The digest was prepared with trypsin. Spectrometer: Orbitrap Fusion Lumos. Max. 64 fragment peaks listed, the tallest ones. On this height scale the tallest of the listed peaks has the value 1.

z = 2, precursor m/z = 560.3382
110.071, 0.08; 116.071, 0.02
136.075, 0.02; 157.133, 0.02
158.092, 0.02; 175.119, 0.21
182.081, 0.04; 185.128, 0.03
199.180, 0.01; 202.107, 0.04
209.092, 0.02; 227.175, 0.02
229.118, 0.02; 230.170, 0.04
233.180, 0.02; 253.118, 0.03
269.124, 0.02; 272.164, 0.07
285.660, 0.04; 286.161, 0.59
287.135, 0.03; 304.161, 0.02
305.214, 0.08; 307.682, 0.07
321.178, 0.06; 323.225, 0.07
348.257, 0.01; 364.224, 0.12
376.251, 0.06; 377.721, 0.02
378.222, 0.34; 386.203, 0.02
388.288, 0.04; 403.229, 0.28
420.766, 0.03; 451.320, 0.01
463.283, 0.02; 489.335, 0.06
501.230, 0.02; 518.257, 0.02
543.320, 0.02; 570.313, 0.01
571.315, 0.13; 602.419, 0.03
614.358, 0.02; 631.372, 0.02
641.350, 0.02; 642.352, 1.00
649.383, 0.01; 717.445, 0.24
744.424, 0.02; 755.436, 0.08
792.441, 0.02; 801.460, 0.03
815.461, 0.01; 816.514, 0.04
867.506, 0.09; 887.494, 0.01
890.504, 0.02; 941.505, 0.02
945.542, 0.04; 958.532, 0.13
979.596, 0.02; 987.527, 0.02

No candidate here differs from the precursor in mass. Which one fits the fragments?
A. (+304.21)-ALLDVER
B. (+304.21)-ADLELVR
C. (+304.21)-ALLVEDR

Answer: A
Matched b and y ions by option: 10 for A, 4 for B and 7 for C.

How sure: near certain, 99%
Identified fragments:
* 175.119 = y1 +R
* 304.161 = y2 +E
* 403.229 = y3 +V
* 518.257 = y4 +D
* 744.424 = y6 +LL
* 376.251 = b1 +(+304.21)-A
* 489.335 = b2 +L
* 602.419 = b3 +L
* 717.445 = b4 +D
* 816.514 = b5 +V
* 158.092 = y1-17
* 287.135 = y2-17
* 386.203 = y3-17
* 501.230 = y4-17
* 348.257 = a1
* 305.214 = tag ion